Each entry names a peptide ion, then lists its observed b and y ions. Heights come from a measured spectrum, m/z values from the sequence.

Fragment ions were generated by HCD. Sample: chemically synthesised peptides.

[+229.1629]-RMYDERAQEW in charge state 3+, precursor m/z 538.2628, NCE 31
193.639	8	b1++
205.097	34	y1
340.691	6	b3++
398.205	100	b4++
462.726	9	b5++
517.312	10	b2
540.777	13	b6++
576.295	22	b7++
640.324	11	b8++
689.337	13	y5
704.846	31	b9++
795.402	12	b4
818.379	60	y6
933.406	6	y7
1096.469	6	y8
1227.510	10	y9

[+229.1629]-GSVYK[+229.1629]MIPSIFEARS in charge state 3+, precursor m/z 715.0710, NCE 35
333.188	55	y3
374.224	10	b2
473.292	5	b3
497.310	35	b5++
562.831	85	b6++
609.299	5	y5
619.373	100	b7++
636.355	5	b4
711.415	25	b9++
767.957	15	b10++
841.491	10	b11++
906.013	15	b12++
906.468	65	y8
1019.552	5	y9

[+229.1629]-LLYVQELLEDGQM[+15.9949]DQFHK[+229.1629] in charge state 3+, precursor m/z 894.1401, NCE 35
257.171	22	y2++
330.705	7	y3++
343.254	25	b1
376.276	73	y1
394.734	5	y4++
452.248	9	y5++
456.338	35	b2
513.335	73	y2
525.766	8	y6++
618.306	15	y8++
619.402	71	b3
660.403	39	y3
675.819	7	y9++
718.470	66	b4
740.340	4	y10++
788.462	19	y4
796.882	3	y11++
846.529	43	b5
903.489	23	y5
975.571	100	b6
1050.524	6	y6
1088.655	63	b7
1201.739	27	b8
1235.604	6	y8
1330.782	16	b9
1350.631	6	y9
1445.809	18	b10
1479.674	7	y10
1502.830	6	b11
1592.758	3	y11
1630.889	7	b12

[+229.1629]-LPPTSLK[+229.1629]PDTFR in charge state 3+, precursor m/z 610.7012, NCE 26
175.119	6	y1
343.254	42	b1
423.235	29	y3
553.332	1	y7++
596.848	3	y8++
598.394	24	b7++
635.315	6	y5
647.372	1	y9++
695.898	4	y10++
704.434	40	b9++
744.425	100	y11++
754.958	2	b10++
828.492	9	b11++

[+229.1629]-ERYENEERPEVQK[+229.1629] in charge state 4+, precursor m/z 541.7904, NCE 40
252.671	3	y2++
258.161	30	b2++
339.692	5	b3++
359.213	17	b1
376.276	80	y1
404.214	30	b4++
415.253	11	y5++
445.888	20	b8+++
461.235	21	b5++
478.239	4	b9+++
493.303	22	y6++
504.334	100	y2
515.314	5	b2
521.253	32	b10+++
525.756	53	b6++
554.276	4	b11+++
557.825	58	y7++
590.278	47	b7++
596.962	11	b12+++
602.650	12	y12+++
603.403	46	y3
622.346	28	y8++
668.328	11	b8++
678.377	3	b3
679.367	58	y9++
732.445	13	y4
743.889	21	y10++
781.376	17	b10++
807.420	8	b4
825.420	26	y11++
829.498	50	y5
830.910	5	b11++
894.939	14	b12++
921.463	3	b5
1050.505	7	b6
1179.548	8	b7

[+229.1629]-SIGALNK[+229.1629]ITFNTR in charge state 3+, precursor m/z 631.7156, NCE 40
175.119	100	y1
276.167	16	y2
317.202	76	b1
390.210	14	y3
430.286	25	b2
487.308	38	b3
537.278	15	y4
554.837	8	y7++
558.345	76	b4
571.869	79	b7++
611.859	10	y8++
628.411	36	b8++
638.326	38	y5
668.401	13	y9++
671.429	33	b5
678.934	32	b9++
703.919	10	y10++
732.430	40	y11++
751.410	29	y6
785.472	20	b6
788.972	26	y12++
809.490	24	b11++
860.014	37	b12++
1108.668	19	y7
1222.711	11	y8
1335.795	8	y9
1463.853	12	y11

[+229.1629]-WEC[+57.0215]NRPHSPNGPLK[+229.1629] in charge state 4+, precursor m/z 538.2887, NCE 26
245.184	1	y2++
293.710	79	y3++
322.221	25	y4++
376.276	100	y1
379.242	1	y5++
403.864	3	b7+++
427.768	29	y6++
432.875	11	b8+++
465.226	4	b9+++
471.285	5	y7++
488.237	7	b5++
489.360	59	y2
503.240	42	b10+++
522.247	69	b11+++
535.954	1	y12+++
554.598	18	b12+++
586.413	34	y3
592.293	6	b13+++
605.293	26	b7++
643.434	23	y4
648.809	79	b8++
754.357	56	b10++
757.477	7	y5
782.867	71	b11++

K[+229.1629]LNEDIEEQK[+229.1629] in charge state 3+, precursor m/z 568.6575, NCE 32
252.671	6	y2++
357.721	6	b4++
376.276	100	y1
415.234	27	b5++
471.349	35	b2
471.777	6	b6++
504.334	60	y2
536.298	15	b7++
585.392	21	b3
633.377	60	y3
714.435	21	b4
762.419	67	y4
829.462	98	b5
875.504	10	y5
942.546	15	b6
990.531	6	y6
1071.588	6	b7

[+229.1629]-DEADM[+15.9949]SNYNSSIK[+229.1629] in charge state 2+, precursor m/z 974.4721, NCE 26
345.197	36	b1
376.276	82	y1
474.240	30	b2
489.360	16	y2
545.277	21	b3
576.392	19	y3
660.304	100	b4
663.424	19	y4
777.467	21	y5
807.339	11	b5
894.371	10	b6
940.530	13	y6
1008.414	10	b7
1054.573	13	y7
1141.605	15	y8
1171.478	9	b8
1285.520	6	b9
1288.641	51	y9
1372.552	6	b10
1403.667	9	y10
1459.584	6	b11
1474.704	11	y11
1572.669	15	b12
1603.747	13	y12

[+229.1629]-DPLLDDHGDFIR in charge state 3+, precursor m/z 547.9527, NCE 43
175.119	44	y1
288.203	5	y2
345.197	100	b1
372.693	19	y6++
430.206	4	y7++
435.271	49	y3
442.250	46	b2
487.720	2	y8++
518.269	2	b7++
546.780	2	b8++
550.298	9	y4
555.334	50	b3
604.293	8	b9++
607.320	50	y5
668.418	6	b4
744.379	18	y6
783.445	11	b5
859.406	4	y7
898.472	13	b6
974.433	5	y8
1087.517	2	y9

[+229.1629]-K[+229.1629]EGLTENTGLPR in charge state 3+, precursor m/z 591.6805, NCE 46
175.119	100	y1
193.132	2	y3++
272.172	88	y2
294.218	22	b1++
358.739	54	b2++
385.256	10	y3
387.250	68	b3++
442.277	40	y4
443.792	56	b4++
494.316	52	b5++
543.325	28	y5
558.837	100	b6++
587.428	16	b1
615.858	86	b7++
657.368	78	y6
666.382	16	b8++
694.893	20	b9++
716.471	12	b2
773.492	14	b3
786.410	28	y7
799.961	8	b11++
886.576	10	b4
887.458	30	y8
1000.542	8	y9
1057.564	36	y10
1116.667	6	b6
1186.606	26	y11
1230.709	8	b7
1388.779	4	b9